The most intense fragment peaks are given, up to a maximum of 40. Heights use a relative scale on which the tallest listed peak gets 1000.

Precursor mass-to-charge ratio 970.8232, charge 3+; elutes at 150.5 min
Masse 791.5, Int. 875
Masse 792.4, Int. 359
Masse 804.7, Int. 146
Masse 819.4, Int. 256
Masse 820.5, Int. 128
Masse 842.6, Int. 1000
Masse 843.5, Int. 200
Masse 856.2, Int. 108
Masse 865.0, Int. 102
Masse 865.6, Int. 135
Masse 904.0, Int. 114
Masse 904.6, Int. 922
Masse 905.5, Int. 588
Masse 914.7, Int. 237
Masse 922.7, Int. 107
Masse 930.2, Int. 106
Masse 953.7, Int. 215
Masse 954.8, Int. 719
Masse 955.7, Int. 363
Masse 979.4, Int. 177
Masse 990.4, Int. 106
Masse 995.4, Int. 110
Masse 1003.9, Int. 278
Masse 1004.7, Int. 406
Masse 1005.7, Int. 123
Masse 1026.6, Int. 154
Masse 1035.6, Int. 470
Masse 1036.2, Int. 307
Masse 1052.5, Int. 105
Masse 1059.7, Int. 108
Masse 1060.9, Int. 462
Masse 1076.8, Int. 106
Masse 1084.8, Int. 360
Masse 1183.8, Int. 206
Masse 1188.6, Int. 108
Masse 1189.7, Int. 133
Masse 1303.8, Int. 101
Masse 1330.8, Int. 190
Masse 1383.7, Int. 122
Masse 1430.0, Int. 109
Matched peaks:
y7 791.5
y8 904.6
y11 1188.6
y12 1303.8
y18^2+ 953.7
b7 819.4
b9 1076.8
b14^2+ 804.7
b17^2+ 954.8
b9-17 1059.7
y9 or b18^2+ 1003.9
b19^2+ or y10 1060.9
y7 iso1 792.4
b7 iso1 820.5
y8 iso1 905.5
Hits:
#1 LPSNFFIWATMNNADQGVLPLDTAFK (good, 90%)
Chemical formula: C135H200N32O38S | Share of listed intensity explained: 49% | Taxon: Bacillus subtilis | Neutral mass: 2909.448 Da | Residues the ladder does not order: L1-I7, T10-A14, Q16-G17, P20-K26

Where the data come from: The origin of the sample is Bacillus subtilis subsp. subtilis str. 168. Sample conditions: strain: 168 trp+; material: cells; extract: trypsin digest; method: LTQ Orbitrap Elite, CID. The digesting enzyme was trypsin. Frag. method: CID. Fragment tolerance: 0.5 m/z.